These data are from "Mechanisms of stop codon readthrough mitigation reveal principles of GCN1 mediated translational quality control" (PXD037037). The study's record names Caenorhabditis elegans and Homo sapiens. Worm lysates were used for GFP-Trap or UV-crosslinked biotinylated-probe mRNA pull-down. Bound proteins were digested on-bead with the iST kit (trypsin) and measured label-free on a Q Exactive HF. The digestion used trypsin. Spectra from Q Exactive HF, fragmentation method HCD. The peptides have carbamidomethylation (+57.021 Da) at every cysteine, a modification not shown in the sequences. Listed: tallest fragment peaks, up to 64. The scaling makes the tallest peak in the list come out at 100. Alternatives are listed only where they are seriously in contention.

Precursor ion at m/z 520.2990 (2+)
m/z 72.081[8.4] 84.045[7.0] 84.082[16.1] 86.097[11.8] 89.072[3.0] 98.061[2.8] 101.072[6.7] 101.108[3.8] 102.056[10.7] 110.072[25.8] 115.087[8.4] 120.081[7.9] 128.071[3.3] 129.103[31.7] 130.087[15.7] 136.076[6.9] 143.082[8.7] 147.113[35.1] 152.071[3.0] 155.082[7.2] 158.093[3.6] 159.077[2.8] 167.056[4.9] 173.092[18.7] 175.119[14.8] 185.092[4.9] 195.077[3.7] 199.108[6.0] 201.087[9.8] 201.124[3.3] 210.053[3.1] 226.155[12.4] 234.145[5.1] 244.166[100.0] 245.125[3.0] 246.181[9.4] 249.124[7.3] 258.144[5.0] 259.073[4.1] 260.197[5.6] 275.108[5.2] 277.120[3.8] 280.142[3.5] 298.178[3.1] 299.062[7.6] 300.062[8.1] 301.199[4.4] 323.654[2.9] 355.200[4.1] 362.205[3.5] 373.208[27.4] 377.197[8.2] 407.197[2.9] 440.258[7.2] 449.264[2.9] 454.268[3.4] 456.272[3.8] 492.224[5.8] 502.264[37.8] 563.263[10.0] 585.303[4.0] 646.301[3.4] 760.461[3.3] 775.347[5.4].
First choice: AAHTVVVGASK
Conf.: 98%
Modified residues: none
Calculated monoisotopic mass: 1038.5822 Da
Mass error: +1.2 ppm
Protein match: Peptidase M24 domain-containing protein (CELE_W08E12.7, Q9N5B3)
Taxon: Caenorhabditis elegans
Neutral mass: 1038.583 Da
Assignments:
72.081 → imm. V
84.082 → imm. K-NH3
101.108 → imm. K
110.072 → imm. H
115.087 → a2
129.103 → y1-H2O
130.087 → y1-NH3
143.082 → b2
147.113 → y1
234.145 → y2
280.142 → b3
362.205 → y4
440.258 → y9-H2O++
449.264 → y9++
760.461 → y8